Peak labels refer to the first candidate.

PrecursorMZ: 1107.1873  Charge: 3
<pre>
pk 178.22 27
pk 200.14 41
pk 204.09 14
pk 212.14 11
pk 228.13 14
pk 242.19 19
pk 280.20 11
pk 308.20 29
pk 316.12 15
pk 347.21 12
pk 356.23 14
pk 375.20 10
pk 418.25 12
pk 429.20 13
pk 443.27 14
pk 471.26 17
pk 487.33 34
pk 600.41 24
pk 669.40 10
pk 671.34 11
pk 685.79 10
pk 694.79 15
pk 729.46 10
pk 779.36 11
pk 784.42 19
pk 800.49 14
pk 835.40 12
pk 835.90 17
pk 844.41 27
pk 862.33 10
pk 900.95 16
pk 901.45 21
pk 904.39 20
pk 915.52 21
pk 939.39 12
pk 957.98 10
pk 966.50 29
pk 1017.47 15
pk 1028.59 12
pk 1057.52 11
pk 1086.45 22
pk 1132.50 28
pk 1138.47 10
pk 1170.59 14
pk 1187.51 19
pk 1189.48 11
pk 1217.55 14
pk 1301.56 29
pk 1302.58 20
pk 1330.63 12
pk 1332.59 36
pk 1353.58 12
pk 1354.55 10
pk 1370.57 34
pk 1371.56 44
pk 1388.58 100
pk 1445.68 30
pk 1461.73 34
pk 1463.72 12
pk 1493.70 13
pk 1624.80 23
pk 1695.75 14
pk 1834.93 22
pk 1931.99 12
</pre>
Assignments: y4 at 487.33, y5 +L at 600.41, y6 +E at 729.46, y7 +A at 800.49, y8 +D at 915.52, y9 +I at 1028.59, y13 at 1461.73, y14 +Y at 1624.80, y16 +PL at 1834.93, y17 +P at 1931.99, y17^2 at 966.50, b2 +AK at 200.14, b3 +F at 347.21, b4 +A at 418.25, b7 +SNC[+57.0215] at 779.36, b9 +C[+57.0215]F at 1086.45, b10 +T at 1187.51, b12 +NS at 1388.58, b12^2 at 694.79, b15 +PPL at 1695.75, y17-NH3^2 at 957.98, b12-H2O at 1370.57, b12-H2O^2 at 685.79, int NI at 228.13, int LK at 242.19, int PPL at 308.20, int DAE at 316.12, int LKN at 356.23, int EIDA at 429.20, int PPLY at 471.26, b12-H2O M+1 at 1371.56
Interpretation: AKFASNC[+57.0215]C[+57.0215]FTNSPPLYC[+57.0215]GSEIDAELKNIL (99%)
Mods: carbamidomethylation on C7, carbamidomethylation on C8 and carbamidomethylation on C17
Elemental formula: C144H223N37O47S3
Calculated monoisotopic mass: 3318.5359 Da

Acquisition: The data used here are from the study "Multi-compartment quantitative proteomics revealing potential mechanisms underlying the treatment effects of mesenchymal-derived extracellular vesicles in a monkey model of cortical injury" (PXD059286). Sample organism: Macaca mulatta. Sample details: material: depleted plasma; health: cortical injury of primary motor cortex; time: 14 days after injury (before second infusion). Digestion was done with trypsin. The spectra come from Orbitrap Fusion Lumos, and fragmentation was by HCD.